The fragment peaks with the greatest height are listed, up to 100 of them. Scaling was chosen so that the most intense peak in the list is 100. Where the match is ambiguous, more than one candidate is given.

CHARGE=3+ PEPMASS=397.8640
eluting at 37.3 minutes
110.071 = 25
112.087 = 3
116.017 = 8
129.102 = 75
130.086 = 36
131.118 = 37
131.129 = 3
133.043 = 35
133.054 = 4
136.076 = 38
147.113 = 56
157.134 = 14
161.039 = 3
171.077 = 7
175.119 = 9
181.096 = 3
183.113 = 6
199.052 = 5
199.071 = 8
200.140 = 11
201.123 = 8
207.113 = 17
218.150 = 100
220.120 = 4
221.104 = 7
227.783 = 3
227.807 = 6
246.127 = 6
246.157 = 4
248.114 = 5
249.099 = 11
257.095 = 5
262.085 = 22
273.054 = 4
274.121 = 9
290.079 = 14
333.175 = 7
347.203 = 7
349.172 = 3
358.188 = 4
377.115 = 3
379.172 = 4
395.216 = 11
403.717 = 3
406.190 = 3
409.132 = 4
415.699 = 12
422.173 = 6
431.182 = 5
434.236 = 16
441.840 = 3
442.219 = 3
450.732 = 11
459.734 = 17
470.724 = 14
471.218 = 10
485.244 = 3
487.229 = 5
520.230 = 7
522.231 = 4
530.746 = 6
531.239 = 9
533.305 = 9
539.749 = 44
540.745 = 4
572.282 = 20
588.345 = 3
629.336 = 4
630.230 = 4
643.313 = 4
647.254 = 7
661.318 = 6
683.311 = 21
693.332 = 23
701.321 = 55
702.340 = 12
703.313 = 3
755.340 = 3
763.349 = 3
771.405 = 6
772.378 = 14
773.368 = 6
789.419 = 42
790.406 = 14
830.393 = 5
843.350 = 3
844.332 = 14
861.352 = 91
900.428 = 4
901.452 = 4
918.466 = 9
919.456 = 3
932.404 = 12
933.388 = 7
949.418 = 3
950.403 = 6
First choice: LC[+57.0215]ESNRVDAK
Estimated confidence: near certain
Mods: carbamidomethylation on C2; Molecular formula: C47H82N16O18S; Theoretical neutral mass: 1190.5714 Da; Bond coverage: 7 of 9; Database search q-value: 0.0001; Protein match: Signal recognition particle subunit SRP68 (Srp68, Q8BMA6)
Explained peaks:
  112.087 imm(R-NH3)
  129.102 y(1)-H2O
  130.086 y(1)-NH3
  133.043 imm(C(cam))
  147.113 y(1)
  200.140 y(2)-H2O
  201.123 y(2)-NH3
  218.150 y(2)
  246.127 a(2)
  274.121 b(2)
  333.175 y(3)
  377.115 internal C[+57.0215]ES
  395.216 y(7)(2+)
  450.732 y(8)-H2O(2+)
  459.734 y(8)(2+)
  485.244 internal NRVD
  530.746 y(9)-H2O(2+)
  531.239 y(9)-NH3(2+)
  539.749 y(9)(2+)
  588.345 y(5)
  771.405 y(7)-H2O
  789.419 y(7)
  918.466 y(8)
Probably mixed in: AYQHC[+57.0215]VSTAR [z=3] - y(1) 175.119, y(2) 246.157, y(3) 347.203, y(4) 434.236, y(5) 533.305, y(6) 693.332, y(7) 830.393

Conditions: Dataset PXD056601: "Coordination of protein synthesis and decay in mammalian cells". The sample was sourced from Mus musculus. The peptides result from digestion with trypsin. Spectra were acquired by HCD fragmentation; the instrument was Orbitrap Exploris 480.